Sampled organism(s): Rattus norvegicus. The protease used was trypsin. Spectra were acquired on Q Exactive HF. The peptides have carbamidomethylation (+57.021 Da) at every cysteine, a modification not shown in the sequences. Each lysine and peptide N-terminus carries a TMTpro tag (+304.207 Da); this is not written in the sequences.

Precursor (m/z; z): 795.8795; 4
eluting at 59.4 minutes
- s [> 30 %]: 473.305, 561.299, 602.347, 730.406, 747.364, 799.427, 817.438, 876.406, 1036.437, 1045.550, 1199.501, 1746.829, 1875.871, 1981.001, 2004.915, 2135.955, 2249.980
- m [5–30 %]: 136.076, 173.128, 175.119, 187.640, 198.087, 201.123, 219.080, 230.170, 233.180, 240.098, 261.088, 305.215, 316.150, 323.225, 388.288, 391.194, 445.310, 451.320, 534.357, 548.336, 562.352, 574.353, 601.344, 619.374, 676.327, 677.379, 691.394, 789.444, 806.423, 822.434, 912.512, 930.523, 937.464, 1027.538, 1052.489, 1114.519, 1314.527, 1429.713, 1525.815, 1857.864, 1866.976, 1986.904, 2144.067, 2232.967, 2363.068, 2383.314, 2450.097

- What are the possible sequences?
  PAEQSLDMEEKDYCEADGLSER, probability 99%

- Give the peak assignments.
  136.076 is Y immonium; 173.128 is int SL-CO; 175.119 is y1; 201.123 is int SL; 261.088 is int ME; 305.215 is intact tag; 316.150 is int SLD; 391.194 is y3; 445.310 is a2; 473.305 is b2; 534.357 is int EK-CO; 548.336 is int KD; 561.299 is y5; 562.352 is int EK; 574.353 is a3; 602.347 is b3; 676.327 is y6; 677.379 is int EKD; 691.394 is int EEK; 730.406 is b4; 747.364 is y7; 789.444 is a5; 799.427 is b5-H2O; 806.423 is int EEKD; 817.438 is b5; 822.434 is int MEEK; 876.406 is y8; 912.512 is b6-H2O; 930.523 is b6; 1027.538 is b7-H2O; 1036.437 is y9; 1045.550 is b7; 1199.501 is y10; 1314.527 is y11; 1746.829 is y12; 1857.864 is y13-H2O; 1866.976 is b11; 1875.871 is y13; 1986.904 is y14-H2O; 2004.915 is y14; 2135.955 is y15; 2232.967 is y16-H2O

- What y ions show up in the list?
  y1, y3, y5, y6, y7, y8, y9, y10, y11, y12, y13, y14 and y15.

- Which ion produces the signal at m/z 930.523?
  m/z 930.523 is b6: the first 6 residues (PAEQSL), charge 1+.

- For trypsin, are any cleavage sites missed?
  The count is 1, after K11.

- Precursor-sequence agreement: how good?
  With a calculated m/z of 795.8794, the error comes to +0.2 ppm.